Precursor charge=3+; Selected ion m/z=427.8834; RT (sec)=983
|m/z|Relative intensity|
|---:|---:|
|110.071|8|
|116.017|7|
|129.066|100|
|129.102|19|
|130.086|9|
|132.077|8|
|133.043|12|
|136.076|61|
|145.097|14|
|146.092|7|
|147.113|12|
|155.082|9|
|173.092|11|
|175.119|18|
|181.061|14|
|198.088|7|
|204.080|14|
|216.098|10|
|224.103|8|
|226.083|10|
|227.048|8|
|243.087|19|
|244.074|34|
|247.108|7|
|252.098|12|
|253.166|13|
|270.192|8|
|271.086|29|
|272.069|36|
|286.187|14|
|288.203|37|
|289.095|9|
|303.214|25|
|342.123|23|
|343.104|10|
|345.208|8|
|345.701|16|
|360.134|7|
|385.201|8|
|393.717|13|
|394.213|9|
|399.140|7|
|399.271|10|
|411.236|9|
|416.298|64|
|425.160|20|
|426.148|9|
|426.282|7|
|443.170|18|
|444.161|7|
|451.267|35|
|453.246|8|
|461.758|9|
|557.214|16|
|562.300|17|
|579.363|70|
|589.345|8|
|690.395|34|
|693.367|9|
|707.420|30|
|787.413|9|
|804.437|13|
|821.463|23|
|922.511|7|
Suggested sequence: QC[Carbamidomethyl]ATNQYLRK
Confidence: 99%
Chemical formula: C53H88N18O17S; Precursor mass error: -0.9 ppm; Explained intensity: 57%; Backbone bonds with an ion: 8 of 9; Neutral mass: 1280.628 Da
Annotated peaks: 147.113: y1 | 303.214: y2 | 416.298: y3 | 579.363: y4 | 707.420: y5 | 821.463: y6 | 411.236: y6^2+ | 922.511: y7 | 461.758: y7^2+ | 289.095: b2 | 360.134: b3 | 129.102: y1-H2O | 130.086: y1-NH3 | 286.187: y2-NH3 | 399.271: y3-NH3 | 690.395: y5-NH3 | 345.701: y5-NH3^2+ | 804.437: y6-NH3 | 453.246: y7-NH3^2+ | 271.086: b2-H2O | 272.069: b2-NH3 | 342.123: b3-H2O | 343.104: b3-NH3 | 443.170: b4-H2O | 557.214: b5-H2O | 145.097: internal AT-CO | 155.082: internal AT-H2O | 173.092: internal AT | 198.088: internal TN-H2O | 216.098: internal TN | 270.192: internal LR | 133.043: imm. C(cam) | 136.076: imm. Y

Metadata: Experimental condition: run type: standard. Acquired with HCD fragmentation. Source: synthetic peptides.